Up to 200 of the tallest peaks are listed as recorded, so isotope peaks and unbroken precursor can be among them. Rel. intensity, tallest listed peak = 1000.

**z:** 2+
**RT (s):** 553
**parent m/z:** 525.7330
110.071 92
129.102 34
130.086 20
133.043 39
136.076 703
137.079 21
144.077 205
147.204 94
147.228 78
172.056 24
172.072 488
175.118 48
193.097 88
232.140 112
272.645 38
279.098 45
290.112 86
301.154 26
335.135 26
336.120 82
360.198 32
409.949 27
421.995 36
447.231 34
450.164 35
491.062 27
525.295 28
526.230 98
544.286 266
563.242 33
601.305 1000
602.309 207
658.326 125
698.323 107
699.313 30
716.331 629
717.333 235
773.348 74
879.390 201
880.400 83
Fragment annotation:
175.118 → y1
232.140 → y2
360.198 → y3
447.231 → y4
544.286 → y5
272.645 → y5++
601.305 → y6
301.154 → y6++
716.331 → y7
879.390 → y8
172.072 → b2
335.135 → b3
450.164 → b4
698.323 → y7-H2O
699.313 → y7-NH3
144.077 → a2
279.098 → int. YD
336.120 → int. GYD
136.076 → imm Y
137.079 → imm Y isotope
602.309 → y6 isotope
717.333 → y7 isotope
880.400 → y8 isotope
Peptide candidates:
* [+57.0215]-GGYDGPSQGR (70%)
* none of these (30%)

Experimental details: This sample is of Arabidopsis thaliana origin. Sample details: strain: Col-0; extract: anti-FLAG immunoprecipitation of pupylated proteins. Proteolysis was carried out with trypsin. Instrument: Orbitrap Fusion Lumos; fragmentation: HCD.